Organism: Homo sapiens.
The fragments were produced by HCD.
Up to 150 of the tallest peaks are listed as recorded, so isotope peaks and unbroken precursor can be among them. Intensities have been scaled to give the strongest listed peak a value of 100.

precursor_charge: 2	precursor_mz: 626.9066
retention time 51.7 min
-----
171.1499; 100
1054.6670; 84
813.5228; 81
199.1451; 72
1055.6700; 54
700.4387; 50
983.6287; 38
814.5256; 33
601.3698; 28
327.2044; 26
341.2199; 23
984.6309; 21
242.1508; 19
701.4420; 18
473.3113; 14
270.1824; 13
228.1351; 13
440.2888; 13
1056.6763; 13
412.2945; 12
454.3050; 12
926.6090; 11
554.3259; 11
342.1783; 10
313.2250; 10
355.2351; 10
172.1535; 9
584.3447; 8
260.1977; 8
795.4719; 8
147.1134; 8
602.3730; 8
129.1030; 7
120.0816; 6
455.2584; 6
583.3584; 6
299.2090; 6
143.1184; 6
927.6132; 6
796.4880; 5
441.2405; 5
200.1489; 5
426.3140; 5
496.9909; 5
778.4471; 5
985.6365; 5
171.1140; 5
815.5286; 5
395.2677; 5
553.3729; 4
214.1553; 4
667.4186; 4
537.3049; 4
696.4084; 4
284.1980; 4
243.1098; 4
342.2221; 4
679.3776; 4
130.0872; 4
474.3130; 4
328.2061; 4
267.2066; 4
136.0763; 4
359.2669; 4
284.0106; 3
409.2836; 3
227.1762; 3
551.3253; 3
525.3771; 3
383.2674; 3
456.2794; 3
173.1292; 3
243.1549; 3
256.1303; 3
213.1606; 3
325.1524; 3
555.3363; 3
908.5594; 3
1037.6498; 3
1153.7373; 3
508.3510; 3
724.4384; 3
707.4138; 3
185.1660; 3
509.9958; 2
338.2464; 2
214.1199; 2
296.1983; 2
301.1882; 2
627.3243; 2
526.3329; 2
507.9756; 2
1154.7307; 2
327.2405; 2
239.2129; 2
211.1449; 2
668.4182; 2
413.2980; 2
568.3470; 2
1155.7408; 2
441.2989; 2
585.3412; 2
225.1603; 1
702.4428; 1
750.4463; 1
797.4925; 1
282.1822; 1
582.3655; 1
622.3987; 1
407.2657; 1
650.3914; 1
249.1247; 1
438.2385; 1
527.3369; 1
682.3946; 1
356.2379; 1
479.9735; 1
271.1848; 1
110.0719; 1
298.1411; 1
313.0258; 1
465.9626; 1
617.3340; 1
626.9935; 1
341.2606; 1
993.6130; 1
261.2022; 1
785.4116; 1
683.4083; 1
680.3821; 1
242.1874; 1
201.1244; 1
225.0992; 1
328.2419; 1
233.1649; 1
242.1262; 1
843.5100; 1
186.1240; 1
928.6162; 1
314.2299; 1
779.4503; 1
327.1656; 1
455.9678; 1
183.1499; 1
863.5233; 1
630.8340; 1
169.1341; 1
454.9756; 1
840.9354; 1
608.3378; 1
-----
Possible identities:
#1 VVAGILVQNVLK: 99%
Molecular formula: C58H105N15O15; Explained intensity: 82%; Bonds covered: 11 of 11; Organism: Homo sapiens; Order taken from the database: none
Ion assignments:
* 147.1134 = y1
* 260.1977 = y2
* 359.2669 = y3
* 473.3113 = y4
* 601.3698 = y5
* 700.4387 = y6
* 813.5228 = y7
* 407.2657 = y7^2+
* 926.6090 = y8
* 983.6287 = y9
* 1054.6670 = y10
* 1153.7373 = y11
* 199.1451 = b2
* 270.1824 = b3
* 327.2044 = b4
* 440.2888 = b5
* 553.3729 = b6
* 993.6130 = b10
* 129.1030 = y1-18
* 130.0872 = y1-17
* 456.2794 = y4-17
* 584.3447 = y5-17
* 683.4083 = y6-17
* 1037.6498 = y10-17
* 171.1499 = a2
* 242.1874 = a3
* 299.2090 = a4
* 412.2945 = a5
* 525.3771 = a6
* 143.1184 = internal VA-28
* 171.1140 = internal VA
* 185.1660 = internal LV-28
* 186.1240 = internal NV-28
* 213.1606 = internal LV
* 214.1199 = internal NV
* 227.1762 = internal IL
* 228.1351 = internal VQ
* 242.1508 = internal AGI
* 243.1098 = internal QN
* 284.1980 = internal GIL
* 341.2199 = internal LVQ
* 342.1783 = internal VQN
* 355.2351 = internal AGIL
* 383.2674 = internal GILV
* 454.3050 = internal ILVQ
* 172.1535 = a2 isotope
* 200.1489 = b2 isotope
* 243.1549 = internal AGI isotope
* 261.2022 = y2 isotope
* 271.1848 = b3 isotope
* 328.2061 = b4 isotope
* 342.2221 = internal LVQ isotope
* 356.2379 = internal AGIL isotope
* 413.2980 = a5 isotope
* 474.3130 = y4 isotope
* 602.3730 = y5 isotope
* 701.4420 = y6 isotope
* 702.4428 = y6 2nd isotope
* 814.5256 = y7 isotope
* 815.5286 = y7 2nd isotope
* 927.6132 = y8 isotope
* 928.6162 = y8 2nd isotope
* 984.6309 = y9 isotope
* 985.6365 = y9 2nd isotope
* 1055.6700 = y10 isotope
* 1056.6763 = y10 2nd isotope
* 1154.7307 = y11 isotope
* 1155.7408 = y11 2nd isotope